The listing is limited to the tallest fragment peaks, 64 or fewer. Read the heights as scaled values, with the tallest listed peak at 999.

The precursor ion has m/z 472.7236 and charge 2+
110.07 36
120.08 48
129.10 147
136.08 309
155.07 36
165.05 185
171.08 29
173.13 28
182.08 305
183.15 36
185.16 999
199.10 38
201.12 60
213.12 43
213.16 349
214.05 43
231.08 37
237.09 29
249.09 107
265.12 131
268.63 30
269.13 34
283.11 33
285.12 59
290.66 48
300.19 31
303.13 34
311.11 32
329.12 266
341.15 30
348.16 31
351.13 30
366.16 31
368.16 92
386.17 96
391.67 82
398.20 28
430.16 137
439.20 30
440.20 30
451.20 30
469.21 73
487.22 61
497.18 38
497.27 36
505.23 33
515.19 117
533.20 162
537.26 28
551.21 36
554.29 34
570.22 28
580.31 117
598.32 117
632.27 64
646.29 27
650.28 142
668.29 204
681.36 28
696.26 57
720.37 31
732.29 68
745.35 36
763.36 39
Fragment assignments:
| m/z | ion |
|---|---|
| 136.08 | imm(Y) |
| 173.13 | int. LS-CO |
| 182.08 | y1 |
| 185.16 | a2 |
| 201.12 | int. LS |
| 213.16 | b2 |
| 231.08 | int. TM(+15.99)-H2O |
| 249.09 | int. TM(+15.99) |
| 265.12 | y2-CH4SO |
| 300.19 | b3 |
| 303.13 | int. SGGT |
| 311.11 | y2-H2O |
| 329.12 | y2 |
| 366.16 | y3-CH4SO |
| 430.16 | y3 |
| 497.27 | b6-H2O |
| 570.22 | y5-H2O |
| 598.32 | b7-H2O |
| 668.29 | y7-CH4SO |
| 732.29 | y7 |
| 745.35 | b8-H2O |
| 763.36 | b8 |
Proposed peptides: {"VLSGGTTM(+15.99)Y": "99%"}
Modifications: oxidation on M8
Chemical formula: C40H65N9O15S
Monoisotopic mass: 943.4321 Da
Intensity explained: 58%
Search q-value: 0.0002
Order taken from the database: V1-L2, G4-T6

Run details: Species sampled: Homo sapiens. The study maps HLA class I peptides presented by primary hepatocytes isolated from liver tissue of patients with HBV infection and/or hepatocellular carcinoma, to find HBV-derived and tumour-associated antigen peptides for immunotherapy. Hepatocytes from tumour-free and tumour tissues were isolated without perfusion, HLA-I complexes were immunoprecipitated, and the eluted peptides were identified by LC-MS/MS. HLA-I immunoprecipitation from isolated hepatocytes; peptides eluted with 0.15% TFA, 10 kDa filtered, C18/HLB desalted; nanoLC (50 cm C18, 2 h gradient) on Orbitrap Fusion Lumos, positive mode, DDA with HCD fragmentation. The sample: extract: HLA-I bound peptides (immunoprecipitation). The spectra come from peptides that were not subjected to protease digestion. The measurements used Orbitrap Fusion Lumos as the mass spectrometer and HCD for fragmentation.